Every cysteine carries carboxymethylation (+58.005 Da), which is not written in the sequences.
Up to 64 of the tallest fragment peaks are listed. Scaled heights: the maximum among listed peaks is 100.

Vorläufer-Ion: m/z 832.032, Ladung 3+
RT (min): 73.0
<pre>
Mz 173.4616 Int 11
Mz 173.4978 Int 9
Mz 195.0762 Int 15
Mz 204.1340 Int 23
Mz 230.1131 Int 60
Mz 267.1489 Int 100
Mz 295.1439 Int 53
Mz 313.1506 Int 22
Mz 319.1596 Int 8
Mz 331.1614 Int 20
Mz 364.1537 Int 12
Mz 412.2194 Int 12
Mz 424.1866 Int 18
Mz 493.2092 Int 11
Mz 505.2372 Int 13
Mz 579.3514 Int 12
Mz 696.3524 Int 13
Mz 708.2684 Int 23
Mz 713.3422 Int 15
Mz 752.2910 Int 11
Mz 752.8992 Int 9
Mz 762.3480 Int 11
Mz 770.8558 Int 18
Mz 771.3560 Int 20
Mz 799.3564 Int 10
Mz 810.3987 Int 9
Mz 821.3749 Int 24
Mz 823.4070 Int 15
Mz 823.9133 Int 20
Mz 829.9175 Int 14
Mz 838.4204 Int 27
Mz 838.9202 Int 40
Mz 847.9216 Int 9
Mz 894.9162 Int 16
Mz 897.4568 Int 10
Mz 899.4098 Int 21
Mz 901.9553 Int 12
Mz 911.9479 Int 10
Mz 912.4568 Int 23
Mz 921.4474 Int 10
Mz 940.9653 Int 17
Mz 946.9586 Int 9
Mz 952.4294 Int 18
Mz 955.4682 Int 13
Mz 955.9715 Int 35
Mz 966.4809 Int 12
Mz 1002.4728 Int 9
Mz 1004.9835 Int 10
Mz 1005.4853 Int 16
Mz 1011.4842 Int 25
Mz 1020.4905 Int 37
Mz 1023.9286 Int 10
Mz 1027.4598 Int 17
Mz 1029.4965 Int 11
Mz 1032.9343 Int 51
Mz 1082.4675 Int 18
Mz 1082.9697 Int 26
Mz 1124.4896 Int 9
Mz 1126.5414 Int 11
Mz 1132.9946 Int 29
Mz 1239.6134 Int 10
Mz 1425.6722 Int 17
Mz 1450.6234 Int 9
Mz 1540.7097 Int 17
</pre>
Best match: TQTVCDFTN[+0.9840]GELVQHQEWDGK
Estimated confidence: 0.99
Modifications: deamidation on N9
Theoretical neutral mass: 2493.0754 Da
Explained intensity: 44%
Bonds covered: 16 of 20
Residues the ladder does not order: T1-Q2, G10-E11, Q16-E17, G20-K21
Interpreted peaks: y2 = 204.1340, b2 = 230.1131, b3-H2O = 313.1506, y3 = 319.1596, b3 = 331.1614, int DFT = 364.1537, b4-H2O = 412.2194, y4 = 505.2372, y12^2 = 713.3422, y6 = 762.3480, y13^2 = 770.8558, y13^2+i = 771.3560, y14^2 = 821.3749, y15^2 = 894.9162, y7 = 899.4098, y16^2 = 952.4294, y17-H2O^2 = 1023.9286, y8 = 1027.4598, y17^2 = 1032.9343, y18^2 = 1082.4675, y18^2+i = 1082.9697, y19-NH3^2 = 1124.4896, y9 = 1126.5414, y19^2 = 1132.9946, y10 = 1239.6134, y12 = 1425.6722, b13-NH3 = 1450.6234, y13 = 1540.7097

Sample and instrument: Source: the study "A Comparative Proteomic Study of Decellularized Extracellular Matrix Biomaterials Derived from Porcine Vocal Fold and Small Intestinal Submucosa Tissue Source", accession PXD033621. Taxonomy: Sus scrofa. Conditions of this sample: material: vocal fold; treatment: native (not decellularized). Enzyme used for proteolysis: trypsin. Note that the instrument was Orbitrap Fusion.